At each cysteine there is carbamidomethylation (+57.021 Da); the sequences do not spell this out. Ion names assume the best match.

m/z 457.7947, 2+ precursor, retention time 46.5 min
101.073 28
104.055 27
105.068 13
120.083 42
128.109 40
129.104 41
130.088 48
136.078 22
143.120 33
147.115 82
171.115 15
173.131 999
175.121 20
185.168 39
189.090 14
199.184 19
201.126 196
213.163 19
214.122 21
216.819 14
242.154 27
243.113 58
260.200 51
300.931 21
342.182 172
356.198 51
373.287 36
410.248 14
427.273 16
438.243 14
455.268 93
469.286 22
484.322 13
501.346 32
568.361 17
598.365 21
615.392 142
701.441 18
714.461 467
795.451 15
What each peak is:
* 101.073 = imm(Q)
* 129.104 = y1-18
* 130.088 = y1-17
* 147.115 = y1
* 173.131 = a2
* 185.168 = int. IV-28
* 201.126 = b2
* 213.163 = int. IV
* 214.122 = int. VN
* 242.154 = int. QI
* 243.113 = int. NQ
* 260.200 = y2
* 342.182 = int. VNQ
* 356.198 = int. NQI
* 373.287 = y3
* 455.268 = int. IVNQ
* 469.286 = int. NQII
* 484.322 = y4-17
* 501.346 = y4
* 598.365 = y5-17
* 615.392 = y5
* 714.461 = y6
Plausible peptides:
1. SIVNQIIK - 0.99
Modified residues: none
Chemical formula: C41H75N11O12
Theoretical neutral mass: 913.5597 Da
Error: +16.6 ppm
Matched intensity: 88%
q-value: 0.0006
Protein's organism: Brochothrix thermosphacta
Measured neutral mass: 913.575 Da
Residues the ladder does not order: S1-I2

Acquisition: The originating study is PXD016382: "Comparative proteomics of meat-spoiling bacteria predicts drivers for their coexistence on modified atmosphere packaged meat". Conditions of this sample: material: bacterial cells; medium: meat simulation medium; time: exponential growth phase. The digest was prepared with trypsin. Recorded with HCD fragmentation (instrument: Q Exactive HF-X).